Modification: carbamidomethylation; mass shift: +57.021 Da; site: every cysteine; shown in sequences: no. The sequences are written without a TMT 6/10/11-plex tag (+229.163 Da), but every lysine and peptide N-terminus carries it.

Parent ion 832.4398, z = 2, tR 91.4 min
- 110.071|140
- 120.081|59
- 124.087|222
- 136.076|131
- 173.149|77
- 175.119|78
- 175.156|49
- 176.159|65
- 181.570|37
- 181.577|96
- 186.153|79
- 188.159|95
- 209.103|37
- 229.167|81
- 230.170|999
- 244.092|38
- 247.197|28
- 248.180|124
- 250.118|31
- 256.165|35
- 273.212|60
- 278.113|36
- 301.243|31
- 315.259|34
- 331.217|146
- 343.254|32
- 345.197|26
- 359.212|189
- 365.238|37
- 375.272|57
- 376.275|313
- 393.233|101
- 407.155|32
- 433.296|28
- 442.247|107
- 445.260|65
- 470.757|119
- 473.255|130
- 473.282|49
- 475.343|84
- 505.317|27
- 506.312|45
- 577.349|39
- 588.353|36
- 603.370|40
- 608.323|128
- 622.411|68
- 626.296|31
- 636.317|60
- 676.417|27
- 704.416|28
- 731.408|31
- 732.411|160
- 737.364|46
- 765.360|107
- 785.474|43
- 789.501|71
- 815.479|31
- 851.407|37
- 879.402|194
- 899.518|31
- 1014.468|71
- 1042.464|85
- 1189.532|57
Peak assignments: y1 at 376.275, y2 at 475.343, y3 at 622.411, y4 at 785.474, y5 at 899.518, b1 at 359.212, b2 at 473.255, b3 at 636.317, b4 at 765.360, b5 at 879.402, b6 at 1042.464, b7 at 1189.532, a1 at 331.217, a2 at 445.260, a3 at 608.323, a4 at 737.364, a5 at 851.407, a6 at 1014.468, internal-NYE at 407.155, F immonium at 120.081, Y immonium at 136.076, intact tag at 230.170
Possible peptides:
* ENYENYFVK 0.99
Mods: only the fixed ones; Error: -0.5 ppm; Protein: Glutamyl-tRNA(Gln) amidotransferase subunit A, mitochondrial (Qrsl1, Q9CZN8); Protein's organism: Mus musculus; Order not fixed by the main ion series: none

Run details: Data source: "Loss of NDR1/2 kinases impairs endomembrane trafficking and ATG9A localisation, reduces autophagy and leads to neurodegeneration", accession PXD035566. The sample material stems from Mus musculus. Recorded for this sample: strain: C57BL/6J background; material: hippocampus; time: postnatal day 20; extract: total proteome (phospho-enrichment flow-through), high-pH reversed-phase fraction; tmt mix: 5 control and 5 Ndr1/2 double knockout hippocampi; fraction: high-pH fraction 4. Enzyme: trypsin. The instrument in this experiment was Orbitrap Eclipse; ions were fragmented by HCD.